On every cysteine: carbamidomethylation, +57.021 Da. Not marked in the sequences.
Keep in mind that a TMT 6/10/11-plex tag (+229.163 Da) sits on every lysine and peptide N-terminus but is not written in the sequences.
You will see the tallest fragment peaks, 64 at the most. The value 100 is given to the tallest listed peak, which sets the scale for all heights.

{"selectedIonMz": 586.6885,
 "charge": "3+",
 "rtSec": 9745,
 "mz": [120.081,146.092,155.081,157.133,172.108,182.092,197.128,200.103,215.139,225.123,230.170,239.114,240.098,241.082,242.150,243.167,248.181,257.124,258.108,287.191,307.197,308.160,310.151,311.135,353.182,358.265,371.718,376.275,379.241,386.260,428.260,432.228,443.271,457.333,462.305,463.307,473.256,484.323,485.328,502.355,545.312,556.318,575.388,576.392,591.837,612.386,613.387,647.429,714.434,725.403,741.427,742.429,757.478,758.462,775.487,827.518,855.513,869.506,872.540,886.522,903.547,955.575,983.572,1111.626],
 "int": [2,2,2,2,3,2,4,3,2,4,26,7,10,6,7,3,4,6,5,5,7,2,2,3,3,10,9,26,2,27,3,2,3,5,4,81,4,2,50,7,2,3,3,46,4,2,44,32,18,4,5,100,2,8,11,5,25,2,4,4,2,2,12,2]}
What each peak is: 376.275 y1 +K, 463.307 y2 +S, 576.392 y3 +I, 647.429 y4 +A, 775.487 y5 +Q, 903.547 y6 +Q, 287.191 b1 +G, 386.260 b2 +V, 485.328 b3 +V, 613.387 b4 +Q, 742.429 b5 +E, 855.513 b6 +L, 983.572 b7 +Q, 1111.626 b8 +Q, 757.478 y5-H2O, 758.462 y5-NH3, 379.241 y5-H2O^2, 886.522 y6-NH3, 443.271 y6-H2O^2, 725.403 b5-NH3, 358.265 a2, 457.333 a3, 714.434 a5, 827.518 a6, 955.575 a7, 172.108 QA-CO internal, 200.103 QA internal, 240.098 QE-H2O internal, 242.150 LQ internal, 257.124 QQ internal, 258.108 QE internal, 230.170 whole tag
Candidate: GVVQELQQAISK
Match probability: 0.99
Molecular formula: C72[13C]8H138N18[15N]2O23; Calculated mass: 1757.0453 Da; Error: -0.9 ppm; Intensity explained: 84%; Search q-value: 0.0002; Organism: Homo sapiens

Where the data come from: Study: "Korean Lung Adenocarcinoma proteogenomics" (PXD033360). The sample under study is from Homo sapiens. Experimental condition: material: lung tissue; clinical group: never-smoker lung adenocarcinoma without EGFR or ALK alteration; extract: tryptic peptides, high-pH reversed-phase fraction, global proteome; fraction: 13. Cleavage enzyme: trypsin. Recorded with HCD fragmentation (instrument: Q Exactive).